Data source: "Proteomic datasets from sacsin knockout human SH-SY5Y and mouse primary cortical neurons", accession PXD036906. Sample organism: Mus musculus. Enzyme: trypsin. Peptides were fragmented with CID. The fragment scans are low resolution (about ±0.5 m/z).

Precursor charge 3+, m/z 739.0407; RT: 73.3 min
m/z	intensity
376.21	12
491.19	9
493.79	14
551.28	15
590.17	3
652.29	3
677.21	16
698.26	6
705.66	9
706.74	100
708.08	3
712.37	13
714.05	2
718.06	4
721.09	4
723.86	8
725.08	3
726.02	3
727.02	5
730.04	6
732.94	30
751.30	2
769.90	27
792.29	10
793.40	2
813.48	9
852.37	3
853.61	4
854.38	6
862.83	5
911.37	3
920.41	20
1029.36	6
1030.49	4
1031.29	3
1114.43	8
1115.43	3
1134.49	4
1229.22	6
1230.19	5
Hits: {"[TMT6plex]-GFAFVTFDDH[Carbamidomethyl]DSVDK[TMT6plex]": "90%"}
Modified residues: a TMT 6/10/11-plex tag on the N-terminus, carbamidomethylation on H10 and a TMT 6/10/11-plex tag on K15
Molecular formula: C95[13C]8H149N21[15N]2O31
Calculated monoisotopic mass: 2214.0999 Da
Peaks accounted for: 376.21 y_1, 491.19 y_2, 493.79 y_6^2, 551.28 y_7^2, 590.17 y_3, 652.29 b_4, 677.21 y_4, 712.37 b_10^2, 723.86 y_10-18^2, 751.30 b_5, 769.90 b_11^2, 792.29 y_5, 793.40 y_5 13C, 813.48 b_12^2, 852.37 b_6, 862.83 b_13^2, 911.37 b_14-18^2, 920.41 b_14^2, 1114.43 b_8, 1115.43 b_8 13C